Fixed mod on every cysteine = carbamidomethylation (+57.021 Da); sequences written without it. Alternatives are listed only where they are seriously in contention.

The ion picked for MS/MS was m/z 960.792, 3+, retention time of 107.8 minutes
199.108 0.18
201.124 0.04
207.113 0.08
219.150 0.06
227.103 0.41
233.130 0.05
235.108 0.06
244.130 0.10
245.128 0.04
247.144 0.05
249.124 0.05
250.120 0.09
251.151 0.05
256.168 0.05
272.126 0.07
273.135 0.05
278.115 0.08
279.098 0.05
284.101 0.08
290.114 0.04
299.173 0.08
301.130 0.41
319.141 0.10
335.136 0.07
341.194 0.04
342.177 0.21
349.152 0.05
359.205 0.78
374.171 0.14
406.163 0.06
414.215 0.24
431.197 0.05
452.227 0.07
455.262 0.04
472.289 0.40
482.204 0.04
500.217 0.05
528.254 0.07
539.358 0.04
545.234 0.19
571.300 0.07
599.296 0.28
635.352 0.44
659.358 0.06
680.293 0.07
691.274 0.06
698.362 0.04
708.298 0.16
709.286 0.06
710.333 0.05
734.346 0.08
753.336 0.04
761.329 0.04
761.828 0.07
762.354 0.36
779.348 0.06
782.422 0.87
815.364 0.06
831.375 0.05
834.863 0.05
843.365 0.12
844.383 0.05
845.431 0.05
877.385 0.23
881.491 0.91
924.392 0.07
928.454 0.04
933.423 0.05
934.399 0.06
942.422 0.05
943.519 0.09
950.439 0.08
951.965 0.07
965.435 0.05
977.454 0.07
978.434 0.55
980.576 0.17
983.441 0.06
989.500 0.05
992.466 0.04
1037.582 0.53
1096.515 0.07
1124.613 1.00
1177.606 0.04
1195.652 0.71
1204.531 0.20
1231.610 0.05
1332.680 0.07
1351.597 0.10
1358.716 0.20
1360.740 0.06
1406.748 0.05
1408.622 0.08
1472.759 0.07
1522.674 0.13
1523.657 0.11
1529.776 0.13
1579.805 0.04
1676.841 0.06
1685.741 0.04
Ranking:
1. YHLNAYN(deam)TPEFGNYASGVVFYLPSR - 99%
Mods: deamidation on N7
Chemical formula: C135H186N32O39
Calculated monoisotopic mass: 2879.3555 Da
Explained intensity: 81%
Cleavages seen: 19 of 24
Neutral mass: 2879.354 Da
Interpreted peaks:
1124.613,y10
881.491,y7
782.422,y6
359.205,y3
1195.652,y11
978.434,b8
1037.582,y9
635.352,y5
301.130,b2
227.103,int PE
472.289,y4
762.354,b6
599.296,b5
414.215,b3
877.385,b7
342.177,y3-NH3
1204.531,b10
1358.716,y12
545.234,int PEFGN
199.108,int TP
708.298,int PEFGNY
374.171,int PEF
1522.674,b13
1529.776,y14
843.365,b14++
319.141,int FGN
244.130,int SGV
1351.597,b11
250.120,int NY-CO
950.439,a8
299.173,int LNA
1408.622,b12
207.113,int AY-CO
278.115,int NY
571.300,a5
528.254,b4
335.136,int GNY
761.828,b13++
1472.759,y13
235.108,int AY
1676.841,y15
219.150,int VF-CO
431.197,int PEFG
279.098,int YN(deam)
247.144,int VF
256.168,int GVV
251.151,int HL
273.135,a2
349.152,int NAY
341.194,y3-H2O
1685.741,b14
482.204,int FGNY
245.128,y2-NH3
455.262,y4-NH3

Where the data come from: Origin (species): Bombyx mori. The proteins had been digested by trypsin. Acquisition: HCD on Orbitrap Exploris 480.